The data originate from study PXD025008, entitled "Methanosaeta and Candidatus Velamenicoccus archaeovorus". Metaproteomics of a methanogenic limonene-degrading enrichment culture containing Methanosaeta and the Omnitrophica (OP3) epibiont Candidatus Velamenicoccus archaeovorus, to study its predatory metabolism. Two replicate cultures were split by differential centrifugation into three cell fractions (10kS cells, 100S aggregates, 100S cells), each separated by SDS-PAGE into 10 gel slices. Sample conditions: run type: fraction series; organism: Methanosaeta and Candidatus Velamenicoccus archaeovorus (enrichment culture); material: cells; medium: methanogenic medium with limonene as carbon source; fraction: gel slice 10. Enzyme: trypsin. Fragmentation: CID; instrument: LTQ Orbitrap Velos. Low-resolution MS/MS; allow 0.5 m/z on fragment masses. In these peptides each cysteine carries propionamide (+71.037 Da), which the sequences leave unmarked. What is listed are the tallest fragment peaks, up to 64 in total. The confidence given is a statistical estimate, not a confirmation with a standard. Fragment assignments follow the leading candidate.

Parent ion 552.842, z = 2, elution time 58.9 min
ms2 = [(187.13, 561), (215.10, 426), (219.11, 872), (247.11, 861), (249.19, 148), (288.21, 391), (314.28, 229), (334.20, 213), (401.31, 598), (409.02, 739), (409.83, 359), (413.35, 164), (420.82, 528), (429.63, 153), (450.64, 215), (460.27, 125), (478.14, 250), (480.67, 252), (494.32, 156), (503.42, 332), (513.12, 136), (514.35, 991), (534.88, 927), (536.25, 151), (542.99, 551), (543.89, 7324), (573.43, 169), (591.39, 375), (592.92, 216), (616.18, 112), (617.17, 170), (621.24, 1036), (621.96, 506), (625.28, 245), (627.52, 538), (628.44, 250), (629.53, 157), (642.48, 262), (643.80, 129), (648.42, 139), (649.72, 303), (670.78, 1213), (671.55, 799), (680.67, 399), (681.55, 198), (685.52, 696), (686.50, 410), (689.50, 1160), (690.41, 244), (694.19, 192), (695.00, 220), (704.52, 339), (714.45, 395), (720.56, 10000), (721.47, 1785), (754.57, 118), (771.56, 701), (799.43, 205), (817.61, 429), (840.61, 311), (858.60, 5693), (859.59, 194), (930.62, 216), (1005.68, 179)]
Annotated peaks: 288.21 y2 +LR | 401.31 y3 +L | 514.35 y4 +L | 627.52 y5 +I | 314.28 y5^2 | 714.45 y6 +S | 771.56 y7 +G | 858.60 y8 +S | 503.42 y9^2 +F | 247.11 b2 +VF | 334.20 b3 +S | 478.14 b5 +GS | 591.39 b6 +I | 704.52 b7 +L | 817.61 b8 +L | 930.62 b9 +L | 840.61 y8-H2O | 460.27 b5-H2O | 799.43 b8-H2O | 219.11 a2 | 543.89 p-H2O^2 | 628.44 y5 isotope | 859.59 y8 isotope
Call: VFSGSILLLR
Certainty: 99%
Close rivals: none close
Modified residues: none
Explained intensity: 45%
Cleavages seen: 9 of 9
Residues whose order the peaks leave open: none